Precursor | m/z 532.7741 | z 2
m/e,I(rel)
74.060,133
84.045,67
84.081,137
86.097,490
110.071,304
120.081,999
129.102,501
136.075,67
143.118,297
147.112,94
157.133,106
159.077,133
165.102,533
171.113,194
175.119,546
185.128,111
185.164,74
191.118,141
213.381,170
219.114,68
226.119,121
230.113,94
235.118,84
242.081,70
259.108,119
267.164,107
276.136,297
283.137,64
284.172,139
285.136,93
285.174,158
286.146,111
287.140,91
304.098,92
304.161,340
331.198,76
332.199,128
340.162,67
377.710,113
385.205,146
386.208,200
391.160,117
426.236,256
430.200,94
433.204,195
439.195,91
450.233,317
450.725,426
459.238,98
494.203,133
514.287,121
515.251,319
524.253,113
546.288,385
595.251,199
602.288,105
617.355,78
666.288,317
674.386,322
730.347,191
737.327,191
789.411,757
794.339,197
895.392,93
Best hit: FQDKIEER
Confidence in the match: very strong
Alternative assignments: none in contention
Formula: C46H73N13O16; Theoretical neutral mass: 1063.5298 Da; Precursor mass error: +3.6 ppm; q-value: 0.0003; Stretches of unproven order: none
Identified fragments: 84.05 (imm. E-H2O), 84.08 (imm. K-NH3), 86.10 (imm. L/I), 120.08 (imm. F), 175.12 (y1), 259.11 (b2-NH3), 276.14 (b2), 304.16 (y2), 386.21 (y6-H2O++), 391.16 (b3), 433.20 (y3), 450.23 (y7-H2O++), 450.73 (y7-NH3++), 459.24 (y7++), 524.25 (p-NH3++), 546.29 (y4), 674.39 (y5), 789.41 (y6)

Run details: Species of origin: Maribacter sp. MAR_2009_72. The sample: strain: MAR_2009_72 (DSM 29384); material: cells; medium: HaHa_100V with 0.3 g/L casamino acids; treatment: galactose; dose: 2 g/L; time: harvest at OD600 0.25. Digestion of the proteins employed trypsin. The peptide ions were fragmented by HCD; the mass spectrometer was Q Exactive HF.